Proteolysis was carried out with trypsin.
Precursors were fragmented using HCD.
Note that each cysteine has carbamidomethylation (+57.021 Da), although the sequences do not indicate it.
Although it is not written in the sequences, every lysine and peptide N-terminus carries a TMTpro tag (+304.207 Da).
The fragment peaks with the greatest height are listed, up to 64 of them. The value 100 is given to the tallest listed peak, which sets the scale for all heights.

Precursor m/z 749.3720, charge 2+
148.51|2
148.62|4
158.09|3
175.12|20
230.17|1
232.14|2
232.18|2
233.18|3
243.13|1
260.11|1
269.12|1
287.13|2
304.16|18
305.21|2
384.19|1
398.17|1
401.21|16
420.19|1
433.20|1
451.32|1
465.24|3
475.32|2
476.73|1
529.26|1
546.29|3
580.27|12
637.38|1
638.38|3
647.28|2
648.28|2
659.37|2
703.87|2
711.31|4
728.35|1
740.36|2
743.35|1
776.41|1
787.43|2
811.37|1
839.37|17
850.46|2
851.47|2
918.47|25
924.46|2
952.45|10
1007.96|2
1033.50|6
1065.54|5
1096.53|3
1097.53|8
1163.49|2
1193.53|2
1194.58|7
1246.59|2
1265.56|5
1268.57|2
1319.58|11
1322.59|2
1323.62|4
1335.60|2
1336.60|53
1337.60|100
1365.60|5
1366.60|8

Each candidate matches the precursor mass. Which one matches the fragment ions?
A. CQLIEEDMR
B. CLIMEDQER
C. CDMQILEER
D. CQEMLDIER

Answer: C
b and y ions matched in the spectrum: 4 for A, 6 for B, 16 for C and 7 for D.

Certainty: 99%
Annotated peaks:
* 158.09 = y1-NH3
* 175.12 = y1
* 287.13 = y2-NH3
* 304.16 = y2
* 305.21 = intact tag
* 433.20 = y3
* 465.24 = b1
* 529.26 = y4-NH3
* 546.29 = y4
* 580.27 = b2
* 659.37 = y5
* 711.31 = b3
* 740.36 = precursor-H2O^2
* 787.43 = y6
* 811.37 = a4
* 839.37 = b4
* 918.47 = y7
* 924.46 = a5
* 952.45 = b5
* 1033.50 = y8
* 1065.54 = b6
* 1194.58 = b7
* 1323.62 = b8